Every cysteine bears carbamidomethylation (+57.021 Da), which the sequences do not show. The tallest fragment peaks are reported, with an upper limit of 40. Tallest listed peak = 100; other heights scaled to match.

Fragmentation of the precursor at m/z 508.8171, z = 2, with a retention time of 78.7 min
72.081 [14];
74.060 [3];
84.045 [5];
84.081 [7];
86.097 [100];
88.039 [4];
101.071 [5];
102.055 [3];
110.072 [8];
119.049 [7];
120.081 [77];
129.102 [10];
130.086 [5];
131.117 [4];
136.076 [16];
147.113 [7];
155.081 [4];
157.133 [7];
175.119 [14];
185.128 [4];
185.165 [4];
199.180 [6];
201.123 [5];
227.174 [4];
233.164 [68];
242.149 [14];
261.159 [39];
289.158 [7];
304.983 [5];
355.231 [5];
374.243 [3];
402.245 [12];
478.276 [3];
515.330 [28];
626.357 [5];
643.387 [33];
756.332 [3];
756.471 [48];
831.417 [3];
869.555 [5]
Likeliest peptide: FLLQLINR
Estimated probability: 99%
Calculated mass: 1015.6179 Da | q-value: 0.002 | Measured neutral mass: 1015.620 Da | Order taken from the database: none
Interpreted peaks: 175.119 is y1; 289.158 is y2; 402.245 is y3; 515.330 is y4; 643.387 is y5; 756.471 is y6; 869.555 is y7; 261.159 is b2; 374.243 is b3; 626.357 is y5-NH3; 233.164 is a2; 199.180 is internal LL-CO; 227.174 is internal LL; 242.149 is internal LQ; 355.231 is internal LLQ; 84.045 is Q-NH3 immonium; 86.097 is L/I immonium; 101.071 is Q immonium; 120.081 is F immonium

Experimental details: The proteins had been digested by trypsin. Spectra from Q Exactive HF-X, fragmentation method HCD.